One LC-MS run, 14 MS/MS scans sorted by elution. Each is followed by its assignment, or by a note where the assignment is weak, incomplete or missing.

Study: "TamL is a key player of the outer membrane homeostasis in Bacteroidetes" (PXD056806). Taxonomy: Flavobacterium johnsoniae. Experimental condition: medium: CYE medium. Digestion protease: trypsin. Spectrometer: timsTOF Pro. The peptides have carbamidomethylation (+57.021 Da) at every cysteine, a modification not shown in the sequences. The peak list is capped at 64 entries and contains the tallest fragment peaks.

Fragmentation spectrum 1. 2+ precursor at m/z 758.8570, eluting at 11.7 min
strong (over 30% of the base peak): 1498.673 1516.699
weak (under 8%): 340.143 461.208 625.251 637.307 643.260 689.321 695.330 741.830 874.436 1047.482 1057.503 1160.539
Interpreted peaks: y4 (461.208), y6 +ID (689.321), y8 +GK (874.436), y11 +NGD (1160.539), y12++ +L (637.307), b6 (643.260), b6-H2O (625.251), precursor (1516.699)
Suggested sequence: QDLNGDGKIDGNDR
Estimated confidence: fairly confident, 90%
Calculated mass: 1515.6914 Da
Mass error: +5.3 ppm
Matched intensity: 73%
Protein's organism: Flavobacterium johnsoniae

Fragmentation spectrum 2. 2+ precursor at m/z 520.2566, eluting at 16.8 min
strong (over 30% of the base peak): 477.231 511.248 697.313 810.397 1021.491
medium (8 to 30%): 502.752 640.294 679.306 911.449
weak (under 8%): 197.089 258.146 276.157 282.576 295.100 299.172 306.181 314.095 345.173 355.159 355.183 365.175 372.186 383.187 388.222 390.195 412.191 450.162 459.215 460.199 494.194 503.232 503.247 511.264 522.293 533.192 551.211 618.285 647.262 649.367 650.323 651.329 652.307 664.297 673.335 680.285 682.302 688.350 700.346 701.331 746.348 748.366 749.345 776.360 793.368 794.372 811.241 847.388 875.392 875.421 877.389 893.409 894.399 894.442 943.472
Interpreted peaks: y2 +EK (276.157), y3 +N (390.195), y4 +S (477.231), y5 +Y (640.294), y6 +G (697.313), y7 +L (810.397), y8 +T (911.449), b6 (650.323), b8 +NE (893.409), y2-H2O (258.146), y3-H2O (372.186), y4-H2O (459.215), y4-NH3 (460.199), y6-H2O (679.306), y6-NH3 (680.285), y7-NH3 (793.368), b4-NH3 (383.187), b7-H2O (746.348), b8-H2O (875.392), precursor-H2O++ (511.248)
Suggested sequence: QTLGYSNEK
Estimated confidence: confident, 99%
Calculated mass: 1038.4982 Da
Mass error: +0.4 ppm
Matched intensity: 58%
Protein's organism: Flavobacterium johnsoniae

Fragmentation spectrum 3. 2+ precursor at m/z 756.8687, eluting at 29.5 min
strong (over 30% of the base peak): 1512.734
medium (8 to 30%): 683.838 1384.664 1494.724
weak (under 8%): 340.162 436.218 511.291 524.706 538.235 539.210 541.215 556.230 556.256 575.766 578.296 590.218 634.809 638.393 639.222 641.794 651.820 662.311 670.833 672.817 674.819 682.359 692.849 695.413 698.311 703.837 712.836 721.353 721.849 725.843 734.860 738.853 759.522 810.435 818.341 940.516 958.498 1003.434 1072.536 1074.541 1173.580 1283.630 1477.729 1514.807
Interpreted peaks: y5 (638.393), y6 +G (695.413), y7 +D (810.435), y9 +DF (1072.536), y10 +T (1173.580), y12 +T(-18.01)Q (1384.664), y12++ (692.849), y13++ +G (721.353), b4 (340.162), b6 +TD (556.230), b8 +FD (818.341), b10 +GK (1003.434), y10-H2O++ (578.296), y11-H2O (1283.630), y12-H2O++ (683.838), y13-NH3++ (712.836), b6-H2O (538.235), b6-NH3 (539.210), b13-H2O++ (674.819), precursor (1512.734), int. GKYS (436.218)
Suggested sequence: AGT(-18.01)QTDFDGKYSIK
Estimated confidence: leaning, 70%
Alternatives: AGTQT(-18.01)DFDGKYSIK (doubtful, 15%)
Protein's organism: Flavobacterium johnsoniae

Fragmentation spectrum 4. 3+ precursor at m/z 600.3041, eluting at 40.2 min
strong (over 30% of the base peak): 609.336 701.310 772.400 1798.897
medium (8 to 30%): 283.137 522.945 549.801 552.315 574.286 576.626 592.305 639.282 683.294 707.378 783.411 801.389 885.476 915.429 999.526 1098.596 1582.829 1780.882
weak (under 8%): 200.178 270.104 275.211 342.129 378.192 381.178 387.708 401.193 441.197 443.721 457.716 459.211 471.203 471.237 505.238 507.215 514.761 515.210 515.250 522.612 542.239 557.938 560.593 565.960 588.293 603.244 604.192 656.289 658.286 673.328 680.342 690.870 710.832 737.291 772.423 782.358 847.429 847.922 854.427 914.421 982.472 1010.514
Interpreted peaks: y2 +KK (275.211), y4 +NY (552.315), y5 +G (609.336), y6 +Y (772.400), y7 +I (885.476), y8 +N (999.526), y9 +V (1098.596), y9++ (549.801), y14 (1582.829), b7 (701.310), b9 +VN (914.421), y5-NH3 (592.305), y6-NH3++ (378.192), y15-H2O++ (847.429), y15-NH3++ (847.922), b7-H2O (683.294), precursor (1798.897)
Suggested sequence: SESTT(-18.01)NVVNIYGNYKK
Estimated confidence: doubtful, 25%
Alternatives: SEST(-18.01)TNVVNIYGNYKK (doubtful, 25%); SES(-18.01)TTNVVNIYGNYKK (doubtful, 15%); S(-18.01)ESTTNVVNIYGNYKK (doubtful, 15%)

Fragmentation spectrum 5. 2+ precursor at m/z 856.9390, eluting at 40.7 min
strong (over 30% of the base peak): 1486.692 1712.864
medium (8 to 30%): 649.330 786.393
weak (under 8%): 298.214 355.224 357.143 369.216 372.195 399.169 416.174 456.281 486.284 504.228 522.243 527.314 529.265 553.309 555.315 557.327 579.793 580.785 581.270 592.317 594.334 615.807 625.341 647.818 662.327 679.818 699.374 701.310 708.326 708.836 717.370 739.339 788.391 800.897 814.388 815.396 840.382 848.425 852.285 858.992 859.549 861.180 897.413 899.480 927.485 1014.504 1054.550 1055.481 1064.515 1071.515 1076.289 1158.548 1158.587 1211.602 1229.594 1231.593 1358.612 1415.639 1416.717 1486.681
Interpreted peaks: y5 (592.317), y6 +G (649.330), y7 +H (786.393), y8 +L (899.480), y9 +D (1014.504), y10 +G (1071.515), y11 +S (1158.548), y11++ (579.793), y12 +A (1229.594), y13 +E (1358.612), y13++ (679.818), y14 +G (1415.639), y14++ (708.326), y15 +A (1486.692), b3 +IIA (298.214), b6 +GEA (555.315), b8 +SG (699.374), b9 +D (814.388), b10 +L (927.485), y12-H2O (1211.602), precursor-NH3++ (848.425), precursor (1712.864)
Suggested sequence: IIAGEASGDLHGSNLMK
Estimated confidence: confident, 99%
Calculated mass: 1711.8563 Da
Mass error: +4.2 ppm
Matched intensity: 66%

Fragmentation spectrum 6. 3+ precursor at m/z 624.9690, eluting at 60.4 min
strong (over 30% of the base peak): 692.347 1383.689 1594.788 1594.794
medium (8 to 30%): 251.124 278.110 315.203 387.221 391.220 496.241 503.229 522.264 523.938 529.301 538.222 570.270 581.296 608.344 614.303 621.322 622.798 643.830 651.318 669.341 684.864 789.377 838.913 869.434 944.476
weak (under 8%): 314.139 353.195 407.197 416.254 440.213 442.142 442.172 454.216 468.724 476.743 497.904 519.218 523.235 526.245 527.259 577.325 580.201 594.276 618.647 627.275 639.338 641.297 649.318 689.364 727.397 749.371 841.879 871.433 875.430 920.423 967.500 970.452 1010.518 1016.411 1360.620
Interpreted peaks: y3 +PAK (315.203), y4 +T (416.254), y7++ +LHD (391.220), y8 +Y (944.476), y11++ +NDI (643.830), y12 +P (1383.689), y12++ (692.347), y13++ +N (749.371), y14 +P (1594.788), y15++ +F (871.433), y6-NH3 (651.318), y14-NH3++ (789.377), a2 (251.124), int. PNDI (440.213), int. PNPND (538.222)
Suggested sequence: MFPNPNDIYLHDTPAK
Estimated confidence: confident, 99%
Calculated mass: 1871.8876 Da
Mass error: -1.3 ppm
Matched intensity: 45%

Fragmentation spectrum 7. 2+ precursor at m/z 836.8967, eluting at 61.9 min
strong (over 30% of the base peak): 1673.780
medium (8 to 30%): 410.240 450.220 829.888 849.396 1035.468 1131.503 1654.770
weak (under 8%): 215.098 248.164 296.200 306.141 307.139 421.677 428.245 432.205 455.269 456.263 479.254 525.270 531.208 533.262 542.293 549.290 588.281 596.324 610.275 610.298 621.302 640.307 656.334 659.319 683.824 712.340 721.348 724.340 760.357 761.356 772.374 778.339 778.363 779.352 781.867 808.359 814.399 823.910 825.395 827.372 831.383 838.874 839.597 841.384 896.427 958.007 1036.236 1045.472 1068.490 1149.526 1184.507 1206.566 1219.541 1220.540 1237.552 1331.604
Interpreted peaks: y2 +TK (248.164), y4 +SD (450.220), y5 +V (549.290), y7 +GD (721.348), y8 +G (778.363), y9 +A (849.396), y10 +W (1035.468), y11 +N (1149.526), y13 +LS(-18.01) (1331.604), b5 (455.269), y4-H2O (432.205), y8-H2O (760.357), y9-H2O (831.383), y11-H2O (1131.503), b7-NH3 (621.302), b13-NH3 (1206.566), int. LNLS(-18.01) (410.240)
Suggested sequence: GGLNLS(-18.01)NWAGGDVSDTK
Estimated confidence: leaning, 65%

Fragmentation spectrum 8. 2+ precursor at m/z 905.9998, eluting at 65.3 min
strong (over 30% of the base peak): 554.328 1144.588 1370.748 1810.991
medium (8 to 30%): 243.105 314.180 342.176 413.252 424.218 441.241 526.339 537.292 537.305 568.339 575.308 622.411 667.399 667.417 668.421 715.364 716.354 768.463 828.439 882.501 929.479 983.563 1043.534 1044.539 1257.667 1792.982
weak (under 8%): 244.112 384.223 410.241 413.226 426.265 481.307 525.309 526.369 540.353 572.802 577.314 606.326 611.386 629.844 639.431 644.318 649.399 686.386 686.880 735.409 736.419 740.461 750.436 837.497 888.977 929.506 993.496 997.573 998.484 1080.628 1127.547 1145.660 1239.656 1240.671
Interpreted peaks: y5 (575.308), y6 +S(-18.01) (644.318), y7 +A (715.364), y8 +L (828.439), y9 +T (929.506), y10 +N (1043.534), y11 +T (1144.588), y11++ (572.802), y12 +L (1257.667), y13 +L (1370.748), y14++ +V (735.409), b3 +GGQ (243.105), b4 +V (342.176), b5 +V (441.241), b6 +L (554.328), b7 +L (667.417), b8 +T (768.463), b9 +N (882.501), b10 +T (983.563), y11-NH3 (1127.547), y12-H2O (1239.656), b5-NH3 (424.218), b6-NH3 (537.305), b7-H2O (649.399), a4 (314.180), a5 (413.252), a8 (740.461), precursor (1810.991), int. GQVV (384.223), y10 isotope (1044.539)
Suggested sequence: GGQVVLLTNTLAS(-18.01)PTTEK
Estimated confidence: leaning, 75%
Alternatives: GGQVVLLTNTLASPT(-18.01)TEK (doubtful, 5%); GGQVVLLTNTLASPTT(-18.01)EK (doubtful, 5%)
Protein's organism: Flavobacterium johnsoniae

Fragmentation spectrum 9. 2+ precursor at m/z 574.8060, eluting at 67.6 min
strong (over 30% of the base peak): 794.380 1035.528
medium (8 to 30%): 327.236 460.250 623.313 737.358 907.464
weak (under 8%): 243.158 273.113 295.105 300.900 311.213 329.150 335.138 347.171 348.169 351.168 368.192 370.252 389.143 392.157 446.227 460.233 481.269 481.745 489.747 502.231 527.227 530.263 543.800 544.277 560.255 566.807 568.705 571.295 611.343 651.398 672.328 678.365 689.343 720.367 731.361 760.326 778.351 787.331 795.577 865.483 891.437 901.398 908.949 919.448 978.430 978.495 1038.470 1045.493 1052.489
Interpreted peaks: y3 +GDR (347.171), y4 +I (460.250), y5 +Y (623.313), y6 +N (737.358), y7 +G (794.380), y8 +I (907.464), y9 +A (978.495), y9++ (489.747), y10 +G (1035.528), y3-H2O (329.150), b7-NH3 (672.328)
Suggested sequence: IGAIGNYIGDR
Estimated confidence: confident, 99%
Calculated mass: 1147.5986 Da
Mass error: -1.0 ppm
Matched intensity: 64%
Protein's organism: Flavobacterium johnsoniae

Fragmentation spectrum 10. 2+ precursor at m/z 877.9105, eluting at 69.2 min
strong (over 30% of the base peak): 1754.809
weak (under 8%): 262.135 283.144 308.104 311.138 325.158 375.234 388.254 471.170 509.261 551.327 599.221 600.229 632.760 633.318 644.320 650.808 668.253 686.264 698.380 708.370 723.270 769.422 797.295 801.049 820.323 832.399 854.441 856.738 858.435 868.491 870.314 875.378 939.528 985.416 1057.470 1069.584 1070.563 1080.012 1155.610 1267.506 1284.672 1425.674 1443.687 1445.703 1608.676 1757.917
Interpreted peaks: y3 +LQK (388.254), y4 +Y (551.327), y5 +F (698.380), y6 +A (769.422), y7 +V (868.491), y8 +A (939.528), y10 +SE (1155.610), y12 +CQ (1443.687), b2 +YF (311.138), b3 +C (471.170), b4 +Q (599.221), b5 +S (686.264), b8 +EAV (985.416), y11-H2O++ (633.318), y12-H2O (1425.674), b5-H2O (668.253), b6-H2O (797.295), a2 (283.144), b4 isotope (600.229)
Suggested sequence: YFCQSEAVAFYLQK isolated at M+1
Estimated confidence: fairly confident, 90%
Calculated mass: 1752.8181 Da
Matched intensity: 29%

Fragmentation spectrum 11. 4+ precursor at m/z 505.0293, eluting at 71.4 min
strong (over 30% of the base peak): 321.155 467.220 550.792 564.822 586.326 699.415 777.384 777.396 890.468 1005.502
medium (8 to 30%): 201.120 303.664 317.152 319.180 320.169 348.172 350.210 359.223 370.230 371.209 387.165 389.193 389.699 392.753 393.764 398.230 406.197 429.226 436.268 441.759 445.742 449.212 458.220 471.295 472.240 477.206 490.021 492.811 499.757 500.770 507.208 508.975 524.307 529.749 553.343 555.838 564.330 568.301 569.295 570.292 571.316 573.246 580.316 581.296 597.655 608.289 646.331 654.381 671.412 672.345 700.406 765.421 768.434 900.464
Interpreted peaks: y3 +EYR (467.220), y4 +L (580.316), y6 +NT(-18.01) (777.384), y6++ (389.193), y7 +L (890.468), y7++ (445.742), y8 +D (1005.502), b4 (471.295), b5 +D (586.326), b6 +I (699.415), b6++ (350.210), b10++ (564.330), y2-NH3 (321.155), y3-H2O (449.212), y5-NH3 (646.331), y9-H2O++ (550.792), b5-H2O (568.301), b5-NH3 (569.295), b7-NH3++ (398.230), b8-NH3++ (441.759), a6 (671.412), precursor-NH3++++ (500.770), int. LEY (406.197), int. DKDI (472.240)
Suggested sequence: KVDKDILSLDLNT(-18.01)LEYR
Estimated confidence: fairly confident, 85%
Calculated mass: 2016.0892 Da
Mass error: -0.5 ppm
Matched intensity: 48%
Protein's organism: Flavobacterium johnsoniae

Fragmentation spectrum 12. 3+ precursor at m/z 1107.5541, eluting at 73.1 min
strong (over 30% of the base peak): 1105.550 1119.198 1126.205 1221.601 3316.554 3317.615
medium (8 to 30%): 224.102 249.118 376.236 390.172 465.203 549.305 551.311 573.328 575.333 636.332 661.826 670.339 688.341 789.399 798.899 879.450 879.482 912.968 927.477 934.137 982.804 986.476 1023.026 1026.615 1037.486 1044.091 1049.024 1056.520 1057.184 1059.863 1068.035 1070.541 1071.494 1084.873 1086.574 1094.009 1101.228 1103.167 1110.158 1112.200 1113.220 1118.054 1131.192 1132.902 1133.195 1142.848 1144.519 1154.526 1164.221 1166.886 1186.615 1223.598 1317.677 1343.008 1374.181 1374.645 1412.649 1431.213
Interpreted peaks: y5 (549.305), y6 +S (636.332), y9 +SGV (879.450), y21++ (1118.054), y26++ (1374.181), b6 (573.328), b7 +D (688.341), b10 +PSN (986.476), b12 +VT (1186.615), y15-H2O++ (789.399), b7-H2O (670.339), precursor-H2O+++ (1101.228)
Suggested sequence: ATSVTIDPSNVTPEQLAQFNQAQSGVSSSLSR isolated at M+1
Estimated confidence: tentative, 50%

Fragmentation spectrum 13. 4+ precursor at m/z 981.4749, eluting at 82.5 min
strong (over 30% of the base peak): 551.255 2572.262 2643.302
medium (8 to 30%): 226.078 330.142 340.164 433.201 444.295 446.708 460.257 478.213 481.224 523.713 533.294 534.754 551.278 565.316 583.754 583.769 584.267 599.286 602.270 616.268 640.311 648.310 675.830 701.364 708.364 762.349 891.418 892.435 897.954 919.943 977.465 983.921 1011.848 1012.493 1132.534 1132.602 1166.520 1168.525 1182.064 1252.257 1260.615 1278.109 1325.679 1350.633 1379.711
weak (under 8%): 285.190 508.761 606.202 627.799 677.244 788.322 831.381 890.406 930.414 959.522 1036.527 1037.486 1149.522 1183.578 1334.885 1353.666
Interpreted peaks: y4 (533.294), y7 +LMD (892.435), y20++ (1182.064), y26+++ (1011.848), b5 (551.255), b6 +P (648.310), b7 +N (762.349), b8 +Q (890.406), b9 +F (1037.486), b10 +E (1166.520), b10++ (583.769), b11++ +L (640.311), b12 +A (1350.633), b12++ (675.830), b21++ (1183.578), y11-H2O (1325.679), y16-H2O++ (919.943), y22-H2O++ (1278.109), b10-NH3 (1149.522), int. PNQ (340.164), b10++ isotope (584.267)
Suggested sequence: HNEVAPNQFELAPIFEETN(+0.98)LAVDHNSLLMDVMQR
Estimated confidence: tentative, 60%
Alternatives: HNEVAPNQFELAPIFEETNLAVDHN(+0.98)SLLMDVMQR (doubtful, 15%)

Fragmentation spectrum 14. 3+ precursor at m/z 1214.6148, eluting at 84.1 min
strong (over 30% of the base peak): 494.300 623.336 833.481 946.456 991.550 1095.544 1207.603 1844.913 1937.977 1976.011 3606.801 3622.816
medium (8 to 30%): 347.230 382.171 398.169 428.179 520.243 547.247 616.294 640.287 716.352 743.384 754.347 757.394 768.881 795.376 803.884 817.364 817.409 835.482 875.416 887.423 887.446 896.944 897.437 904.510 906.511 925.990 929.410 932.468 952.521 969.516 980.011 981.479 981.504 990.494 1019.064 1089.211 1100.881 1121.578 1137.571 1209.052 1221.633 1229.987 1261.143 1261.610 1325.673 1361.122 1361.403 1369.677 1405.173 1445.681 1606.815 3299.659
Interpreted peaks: y3 +SIK (347.230), y4 +F (494.300), y5 +E (623.336), y7 +PI (833.481), y8 +A (904.510), y9 +S (991.550), y11 +TE (1221.633), y17++ (925.990), y18 +S (1937.977), y30+++ (1100.881), b9 (981.479), b10 +N (1095.544), b18 (1976.011), b17-H2O (1844.913), int. PNAD (398.169), int. LENY (520.243)
Suggested sequence: LEVPNADLENYIYAVSALSQ(+0.98)TQTESAPIEFSIK
Estimated confidence: tentative, 40%
Alternatives: LEVPNADLENYIYAVSALSQTQ(+0.98)TESAPIEFSIK (doubtful, 35%); LEVPNADLENYIYAVSALSQTQTESAPIEFSIK isolated at M+1 (doubtful, 10%)
Protein's organism: Flavobacterium johnsoniae